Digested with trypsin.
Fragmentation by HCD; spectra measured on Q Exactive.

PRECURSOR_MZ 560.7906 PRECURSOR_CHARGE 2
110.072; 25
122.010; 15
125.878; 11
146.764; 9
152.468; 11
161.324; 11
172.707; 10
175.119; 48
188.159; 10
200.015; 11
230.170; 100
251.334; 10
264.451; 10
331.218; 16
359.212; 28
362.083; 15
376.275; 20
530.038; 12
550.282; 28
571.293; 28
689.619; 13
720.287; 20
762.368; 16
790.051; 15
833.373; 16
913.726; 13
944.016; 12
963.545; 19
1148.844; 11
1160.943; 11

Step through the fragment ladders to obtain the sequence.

The precursor's neutral mass is 1119.567 Da, given m/z 560.7906 and charge 2+.

For the y series, read from the C-terminus and start from water plus a proton (19.018):
y1 175.119: +156.101 = R
y ion 550.282: +375.163 = unidentified residues
y ion 762.368: +212.086 = a gap, perhaps D + P
From the final y ion to the whole peptide (MH+): 358.21 = E with the terminal +229.16

b series from the N-terminal end, starting value H+ (1.007):
b1 359.212: +358.205 = E with the terminal +229.16
b3 571.293: +212.081 = a gap, perhaps D + P
b4 720.287: +148.994 = C(+45.99)
b5 833.373: +113.086 = L/I
From the last b ion to the whole peptide (MH+, less water): 269.19 = a gap, perhaps L/I + R

b 833.373 plus y 175.119 differs from the neutral mass plus two protons by 113.09 = L/I

These steps get as far as (tmt)-E[gap 212.081]C(mmts)LLR, leaving the gaps open. Leu and Ile weigh the same, so both are written L.

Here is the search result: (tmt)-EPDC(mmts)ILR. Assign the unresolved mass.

The gap of 212.081 is PD, calculated 212.080.
The whole peptide comes to 1119.562 Da, against 1119.567 measured.

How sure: 95%
Identified fragments:
mz,ion
175.12,y1
230.17,intact tag
331.22,a1
359.21,b1
362.08,int. PDC(mmts)
550.28,y4
571.29,b3
720.29,b4
762.37,y6
833.37,b5